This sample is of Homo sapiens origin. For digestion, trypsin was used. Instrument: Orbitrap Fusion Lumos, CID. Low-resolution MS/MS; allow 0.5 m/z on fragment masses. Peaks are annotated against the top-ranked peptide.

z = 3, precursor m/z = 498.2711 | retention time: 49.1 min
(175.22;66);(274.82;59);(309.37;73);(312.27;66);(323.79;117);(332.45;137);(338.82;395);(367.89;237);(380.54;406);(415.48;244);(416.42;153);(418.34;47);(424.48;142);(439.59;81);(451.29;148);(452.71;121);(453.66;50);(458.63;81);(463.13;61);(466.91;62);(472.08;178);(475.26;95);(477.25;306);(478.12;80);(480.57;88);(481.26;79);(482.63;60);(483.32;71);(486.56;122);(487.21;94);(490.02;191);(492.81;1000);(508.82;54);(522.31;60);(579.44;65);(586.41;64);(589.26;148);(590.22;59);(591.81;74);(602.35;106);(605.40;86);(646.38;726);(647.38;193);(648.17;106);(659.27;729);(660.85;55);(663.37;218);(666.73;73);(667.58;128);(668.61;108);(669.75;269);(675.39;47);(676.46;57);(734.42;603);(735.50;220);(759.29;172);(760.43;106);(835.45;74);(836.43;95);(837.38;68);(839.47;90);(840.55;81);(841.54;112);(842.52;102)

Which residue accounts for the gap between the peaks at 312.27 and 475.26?
Observed difference: 162.99. Matching residue: tyrosine (Y). Residue mass: 163.06.

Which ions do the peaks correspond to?
175.22 → y1 +R
312.27 → y2 +H
475.26 → y3 +Y
589.26 → y4 +N
646.38 → y5 +G
323.79 → y5^2
759.29 → y6 +L
380.54 → y6^2
508.82 → y8^2 +WA
477.25 → b2 +[+304.2071]-TA
663.37 → b3 +W
734.42 → b4 +A
424.48 → b5^2 +L
452.71 → b6^2 +G
415.48 → b5-H2O^2 or y7^2
478.12 → b2 M+1
590.22 → y4 M+1
647.38 → y5 M+1
735.50 → b4 M+1
760.43 → y6 M+1

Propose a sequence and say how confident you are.
[+304.2071]-TAWALGNYHR
ID confidence: 99%

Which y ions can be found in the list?
y1, y2, y3, y4, y5, y6 and y8.

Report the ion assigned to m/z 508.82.
m/z: 508.82 | Ion: y8^2 | Description: the last 8 residues (WALGNYHR), charge 2+

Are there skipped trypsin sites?
Missed sites: 0.